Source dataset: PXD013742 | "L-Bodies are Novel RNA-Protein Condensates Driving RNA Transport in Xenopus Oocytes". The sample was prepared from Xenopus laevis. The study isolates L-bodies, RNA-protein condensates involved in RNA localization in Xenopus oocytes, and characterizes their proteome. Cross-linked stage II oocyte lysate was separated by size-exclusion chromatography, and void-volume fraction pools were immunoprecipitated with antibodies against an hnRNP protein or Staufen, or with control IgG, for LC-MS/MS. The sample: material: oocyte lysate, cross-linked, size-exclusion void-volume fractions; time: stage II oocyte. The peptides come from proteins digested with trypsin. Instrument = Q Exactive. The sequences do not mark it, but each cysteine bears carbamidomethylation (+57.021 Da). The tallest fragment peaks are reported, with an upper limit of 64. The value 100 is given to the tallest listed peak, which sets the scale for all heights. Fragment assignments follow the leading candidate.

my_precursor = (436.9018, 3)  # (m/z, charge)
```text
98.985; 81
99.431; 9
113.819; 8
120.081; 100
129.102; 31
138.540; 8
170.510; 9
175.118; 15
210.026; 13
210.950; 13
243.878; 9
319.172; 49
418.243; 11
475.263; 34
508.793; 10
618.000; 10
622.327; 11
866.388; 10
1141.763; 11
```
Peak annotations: 120.081 = immonium F, 175.118 = y1, 319.172 = y3, 418.243 = y4, 475.263 = y5, 622.327 = y6
Likeliest peptide: KLNTETFGVSGR
Certainty: fairly high, 90%
PTMs: none
Formula: C56H93N17O19
Bond coverage: 5 of 11
Order not shown by the fragments: K1-T6, S10-G11